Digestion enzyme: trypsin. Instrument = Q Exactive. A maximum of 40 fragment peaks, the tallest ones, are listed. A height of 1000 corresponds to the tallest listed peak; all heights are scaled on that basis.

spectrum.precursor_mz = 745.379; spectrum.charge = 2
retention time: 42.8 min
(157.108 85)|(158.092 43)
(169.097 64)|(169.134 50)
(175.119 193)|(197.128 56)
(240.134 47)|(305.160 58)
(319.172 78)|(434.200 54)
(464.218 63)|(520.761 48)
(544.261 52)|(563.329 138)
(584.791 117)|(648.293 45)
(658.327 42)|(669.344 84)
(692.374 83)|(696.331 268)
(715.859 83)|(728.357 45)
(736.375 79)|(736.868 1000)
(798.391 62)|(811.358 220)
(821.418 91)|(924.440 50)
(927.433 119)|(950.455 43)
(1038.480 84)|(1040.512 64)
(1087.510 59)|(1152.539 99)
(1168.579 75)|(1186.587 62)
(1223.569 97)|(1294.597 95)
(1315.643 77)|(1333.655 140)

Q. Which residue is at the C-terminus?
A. Arginine (R).

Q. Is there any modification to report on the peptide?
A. No, none.

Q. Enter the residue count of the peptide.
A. Number of residues: 11.

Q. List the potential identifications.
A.
1) RFVHEEELQFR (almost certain, 99%)

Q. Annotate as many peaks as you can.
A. 736.868 = p-NH3²⁺, 175.119 = y1, 1333.655 = y10, 563.329 = y4, 927.433 = b7, 584.791 = b9²⁺, 821.418 = y6, 157.108 = y1-H2O, 669.344 = b5, 692.374 = y5, 736.375 = p-H2O²⁺, 1315.643 = b10, 1168.579 = b9, 1040.512 = b8, 464.218 = b7²⁺, 1186.587 = y9, 798.391 = b6, 1087.510 = y8, 305.160 = y2-NH3, 544.261 = y8²⁺, 520.761 = b8²⁺, 950.455 = y7, 158.092 = y1-NH3, 658.327 = b10²⁺
Looks chimeric with: VPAANNIYVDDSGR/2 at m/z 745.86, with 197.128 = b2, 319.172 = y3, 434.200 = y4, 648.293 = y6, 811.358 = y7, 924.440 = y8, 1038.480 = y9, 1223.569 = y11, 1294.597 = y12